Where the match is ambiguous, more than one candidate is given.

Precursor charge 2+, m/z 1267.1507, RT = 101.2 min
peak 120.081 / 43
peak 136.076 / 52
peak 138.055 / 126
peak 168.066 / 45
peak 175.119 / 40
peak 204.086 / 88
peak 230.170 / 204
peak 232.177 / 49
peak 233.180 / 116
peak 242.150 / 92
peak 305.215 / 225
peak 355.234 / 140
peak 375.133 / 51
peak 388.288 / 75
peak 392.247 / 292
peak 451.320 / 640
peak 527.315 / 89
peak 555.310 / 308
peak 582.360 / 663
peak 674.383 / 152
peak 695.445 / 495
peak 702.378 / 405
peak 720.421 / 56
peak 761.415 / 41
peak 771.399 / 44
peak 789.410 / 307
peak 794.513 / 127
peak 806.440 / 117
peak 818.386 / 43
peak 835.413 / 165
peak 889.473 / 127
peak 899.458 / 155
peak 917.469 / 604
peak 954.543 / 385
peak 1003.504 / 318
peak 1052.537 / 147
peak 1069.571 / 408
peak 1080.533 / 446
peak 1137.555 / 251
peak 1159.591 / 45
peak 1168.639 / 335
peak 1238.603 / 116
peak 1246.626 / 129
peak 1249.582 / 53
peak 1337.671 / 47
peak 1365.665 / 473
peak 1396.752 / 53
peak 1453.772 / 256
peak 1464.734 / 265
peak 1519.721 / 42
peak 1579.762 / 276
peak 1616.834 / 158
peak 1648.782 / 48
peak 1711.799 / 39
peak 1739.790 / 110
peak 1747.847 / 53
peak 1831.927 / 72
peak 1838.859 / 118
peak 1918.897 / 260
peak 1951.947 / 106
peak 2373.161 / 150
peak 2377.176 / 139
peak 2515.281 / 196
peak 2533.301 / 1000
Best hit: [TMTpro]-SYFSQYGEVVDC[Carbamidomethyl]VIMK[TMTpro]
Est. probability: 99%
Other contenders: none in contention
Molecular formula: C102[13C]14H179N21[15N]4O33S2
Mass error: -0.8 ppm
Explained intensity: 77%
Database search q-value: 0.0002
Protein: DAZ associated protein 1 (Dazap1, A0A8I6ANV1)
Residues: 59-74
Observed mass: 2532.287 Da
Fragment matches:
* 120.081 = Imm-F
* 136.076 = Imm-Y
* 305.215 = cleaved tag
* 375.133 = internal VDC[Carbamidomethyl]
* 392.247 = b1
* 451.320 = y1
* 527.315 = a2
* 555.310 = b2
* 582.360 = y2
* 674.383 = a3
* 695.445 = y3
* 702.378 = b3
* 761.415 = a4
* 771.399 = b4-H2O
* 789.410 = b4
* 794.513 = y4
* 889.473 = a5
* 899.458 = b5-H2O
* 917.469 = b5
* 954.543 = y5
* 1052.537 = y6-NH3
* 1069.571 = y6
* 1080.533 = b6
* 1137.555 = b7
* 1168.639 = y7
* 1337.671 = a9
* 1365.665 = b9
* 1396.752 = y9
* 1453.772 = y10
* 1464.734 = b10
* 1579.762 = b11
* 1616.834 = y11
* 1711.799 = a12
* 1739.790 = b12
* 1831.927 = y13
* 1838.859 = b13
* 1951.947 = b14
* 2533.301 = parent

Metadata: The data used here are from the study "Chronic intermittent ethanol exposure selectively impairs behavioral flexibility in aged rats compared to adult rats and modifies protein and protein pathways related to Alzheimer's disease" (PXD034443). Sampled organism(s): Rattus norvegicus. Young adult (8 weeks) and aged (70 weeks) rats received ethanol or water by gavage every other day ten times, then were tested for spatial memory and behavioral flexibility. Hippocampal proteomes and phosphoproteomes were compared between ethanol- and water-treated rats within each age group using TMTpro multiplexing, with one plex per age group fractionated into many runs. Conditions of this sample: material: hippocampus; time: young adult (8 weeks old at start); tmt mix: ethanol gavage and water gavage rats; fraction: 5. Proteolytic enzyme: trypsin. MS/MS acquired on Q Exactive HF.